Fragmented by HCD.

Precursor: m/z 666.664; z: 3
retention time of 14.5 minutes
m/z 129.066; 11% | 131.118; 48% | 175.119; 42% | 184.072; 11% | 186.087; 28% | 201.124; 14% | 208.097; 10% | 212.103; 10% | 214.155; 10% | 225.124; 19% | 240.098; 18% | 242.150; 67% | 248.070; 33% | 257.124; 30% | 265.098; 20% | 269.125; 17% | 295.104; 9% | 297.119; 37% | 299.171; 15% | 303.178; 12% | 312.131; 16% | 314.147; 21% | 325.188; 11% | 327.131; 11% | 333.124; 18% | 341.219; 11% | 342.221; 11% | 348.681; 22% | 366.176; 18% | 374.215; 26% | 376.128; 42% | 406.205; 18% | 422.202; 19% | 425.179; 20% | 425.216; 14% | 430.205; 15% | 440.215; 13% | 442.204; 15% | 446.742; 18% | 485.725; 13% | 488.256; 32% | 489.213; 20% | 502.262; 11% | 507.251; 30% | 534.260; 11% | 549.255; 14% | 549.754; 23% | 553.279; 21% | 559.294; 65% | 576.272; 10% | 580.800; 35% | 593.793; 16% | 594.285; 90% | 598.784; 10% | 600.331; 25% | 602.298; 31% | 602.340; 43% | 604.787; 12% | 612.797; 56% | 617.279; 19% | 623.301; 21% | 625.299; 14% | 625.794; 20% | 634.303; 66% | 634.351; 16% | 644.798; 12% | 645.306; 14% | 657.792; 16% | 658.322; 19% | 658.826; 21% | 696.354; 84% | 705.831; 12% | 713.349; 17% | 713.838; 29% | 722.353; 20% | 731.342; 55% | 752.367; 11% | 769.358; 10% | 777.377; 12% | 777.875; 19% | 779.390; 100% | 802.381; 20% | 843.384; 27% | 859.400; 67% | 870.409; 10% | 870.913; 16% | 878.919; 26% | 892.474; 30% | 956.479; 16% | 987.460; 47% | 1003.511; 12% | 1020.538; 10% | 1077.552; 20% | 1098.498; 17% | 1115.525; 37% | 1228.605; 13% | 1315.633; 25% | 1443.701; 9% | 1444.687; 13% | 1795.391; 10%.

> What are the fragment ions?
175.119 y(1)
406.205 y(4)
507.251 y(5)
594.285 y(6)
731.342 y(7)
366.176 y(7)^2
802.381 y(8)
859.400 y(9)
430.205 y(9)^2
987.460 y(10)
1115.525 y(11)
1228.605 y(12)
1315.633 y(13)
658.322 y(13)^2
1443.701 y(14)
722.353 y(14)^2
878.919 y(17)^2
242.150 b(2)
299.171 b(3)
576.272 y(6)-18
485.725 y(10)-17^2
1098.498 y(11)-17
549.255 y(11)-18^2
549.754 y(11)-17^2
713.349 y(14)-18^2
713.838 y(14)-17^2
777.377 y(15)-18^2
870.409 y(17)-17^2
225.124 b(2)-17
752.367 b(7)-18
214.155 a(2)
257.124 internal-QGA
314.147 internal-QGQ
442.204 internal-QGQQ
658.826 y(13)^2+i
777.875 y(15)-18^2+i
870.913 y(17)-17^2+i

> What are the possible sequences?
LQGQQQSLQQGAHSTGSSR (0.99)

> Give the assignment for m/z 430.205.
The ion observed at m/z 430.205 is y(9)^2. It represents the last 9 residues (GAHSTGSSR), charge 2+.

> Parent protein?
Myb-binding protein 1A (MYBBP1A, Q9BQG0), residues 1112 to 1130.